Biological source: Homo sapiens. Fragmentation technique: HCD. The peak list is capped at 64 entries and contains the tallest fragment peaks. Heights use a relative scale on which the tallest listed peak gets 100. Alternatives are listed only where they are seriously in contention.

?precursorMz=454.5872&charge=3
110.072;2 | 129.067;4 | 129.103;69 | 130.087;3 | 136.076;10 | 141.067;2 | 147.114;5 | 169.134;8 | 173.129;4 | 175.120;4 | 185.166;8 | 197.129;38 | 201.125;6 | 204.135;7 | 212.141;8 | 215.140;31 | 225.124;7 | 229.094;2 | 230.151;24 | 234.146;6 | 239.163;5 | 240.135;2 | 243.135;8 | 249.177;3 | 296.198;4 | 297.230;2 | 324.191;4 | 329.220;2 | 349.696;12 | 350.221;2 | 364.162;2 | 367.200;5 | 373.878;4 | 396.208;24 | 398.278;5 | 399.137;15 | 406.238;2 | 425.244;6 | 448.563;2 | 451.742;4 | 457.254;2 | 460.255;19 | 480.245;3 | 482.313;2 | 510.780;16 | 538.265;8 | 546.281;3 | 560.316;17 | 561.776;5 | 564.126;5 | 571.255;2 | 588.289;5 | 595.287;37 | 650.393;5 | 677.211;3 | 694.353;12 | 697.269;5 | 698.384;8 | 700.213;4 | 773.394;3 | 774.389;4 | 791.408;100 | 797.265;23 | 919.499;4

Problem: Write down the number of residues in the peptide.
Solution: 13 residues in total.

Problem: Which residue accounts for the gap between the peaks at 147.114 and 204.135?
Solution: A difference of 57.021 is observed; it matches glycine (G), residue mass 57.021.

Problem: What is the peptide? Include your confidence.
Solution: ELVTKPVGGNYGK, confident

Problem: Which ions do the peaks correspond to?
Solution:
147.11  y1+
204.14  y2+
367.20  y3+
538.27  y5+
595.29  y6+
694.35  y7+
791.41  y8+
396.21  y8++
919.50  y9+
460.26  y9++
510.78  y10++
560.32  y11++
373.88  y11+++
243.14  b2+
129.10  y1-H2O+
130.09  y1-NH3+
774.39  y8-NH3+
451.74  y9-NH3++
225.12  b2-H2O+
324.19  b3-H2O+
425.24  b4-H2O+
650.39  b6-H2O+
215.14  a2+
169.13  int(PV-CO)
173.13  int(VT-CO)
197.13  int(PV)
201.13  int(VT)
212.14  int(TK-H2O)
229.09  int(GGN)
230.15  int(TK)
329.22  int(VTK)
136.08  immonium Y